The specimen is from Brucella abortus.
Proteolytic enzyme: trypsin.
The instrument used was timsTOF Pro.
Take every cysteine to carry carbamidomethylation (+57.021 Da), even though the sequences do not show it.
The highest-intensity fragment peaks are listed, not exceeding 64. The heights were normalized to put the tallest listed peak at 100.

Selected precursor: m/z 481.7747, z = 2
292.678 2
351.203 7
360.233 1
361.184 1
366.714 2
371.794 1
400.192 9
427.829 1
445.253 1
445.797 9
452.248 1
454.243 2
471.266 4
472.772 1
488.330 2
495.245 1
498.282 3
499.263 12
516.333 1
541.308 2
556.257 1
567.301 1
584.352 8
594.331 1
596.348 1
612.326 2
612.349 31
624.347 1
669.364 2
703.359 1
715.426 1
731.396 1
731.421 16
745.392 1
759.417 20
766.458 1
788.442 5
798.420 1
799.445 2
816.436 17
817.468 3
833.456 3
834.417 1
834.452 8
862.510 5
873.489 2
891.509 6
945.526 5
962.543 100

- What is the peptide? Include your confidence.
  AGDRVLFGK, probability 99%

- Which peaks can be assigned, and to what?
  351.203  y3
360.233  y6^2+
400.192  b4
471.266  a5
472.772  parent-H2O^2+
499.263  b5
516.333  internal-RVLF
584.352  a6
594.331  b6-H2O
612.349  b6
731.421  a7
759.417  b7
788.442  a8
798.420  b8-H2O
816.436  b8
873.489  y8-H2O
891.509  y8
962.543  parent

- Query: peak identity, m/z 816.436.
  The ion at m/z 816.436 is b8, corresponding to the first 8 residues (AGDRVLFG), charge 1+.

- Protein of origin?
  Co-chaperonin GroES (groES, P0CB34), residues 64 to 72.